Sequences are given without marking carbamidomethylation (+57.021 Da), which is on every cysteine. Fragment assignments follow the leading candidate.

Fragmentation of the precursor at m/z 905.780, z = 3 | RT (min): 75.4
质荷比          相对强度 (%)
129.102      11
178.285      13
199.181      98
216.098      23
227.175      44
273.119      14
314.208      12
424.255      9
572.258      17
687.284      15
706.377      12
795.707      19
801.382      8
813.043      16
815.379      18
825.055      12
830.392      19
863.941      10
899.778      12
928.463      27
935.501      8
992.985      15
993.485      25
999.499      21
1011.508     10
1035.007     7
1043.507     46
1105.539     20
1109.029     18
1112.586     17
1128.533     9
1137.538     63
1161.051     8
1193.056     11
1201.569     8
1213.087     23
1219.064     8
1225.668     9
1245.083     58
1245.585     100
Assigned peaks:
ion	m/z
y4	572.258
y5 +D	687.284
y6 +K	815.379
y7 +L	928.463
y8 +A	999.499
y9 +L	1112.586
y10 +L	1225.668
y14(2+)	863.941
y16(2+) +EE	992.985
y17(2+) +T	1043.507
y18(2+) +M	1109.029
y19(2+) +G	1137.538
y20(2+) +Q	1201.569
y20(3+)	801.382
y21(2+) +S	1245.083
y21(3+)	830.392
b2 +LL	227.175
b3 +S	314.208
y1-H2O	129.102
y8-CH4SO	935.501
y17-CH4SO(2+)	1011.508
y19-CH4SO(2+)	1105.539
y19-H2O(2+)	1128.533
y20-NH3(2+)	1193.056
y21-CH4SO(2+)	1213.087
b4-H2O	424.255
a2	199.181
precursor-H2O(3+)	899.778
internal SQ	216.098
internal SQG	273.119
y16(2+) iso1	993.485
y21(2+) iso1	1245.585
Proposed sequence: LLSQGMTEEEEDKLLALKDFM(+15.99)MK (50%) or LLSQGMTEEEEDKLLALKDFMM(+15.99)K (50%)
Localization is not certain.
Protein match: Phosphoinositide 3-kinase regulatory subunit 4 (PIK3R4, Q99570)
Protein positions: 774-796
Measured neutral mass: 2714.318 Da

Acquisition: Derived from Homo sapiens. The sample: material: SDS-PAGE gel band of crosslinked product (~126 kDa); treatment: crosslinking with Rab5a(Q79L)-GTP carrying BrCO6K at position 84; crosslinking partner: VPS34 complex II. The proteins had been digested by trypsin. The data come from Orbitrap Fusion Lumos.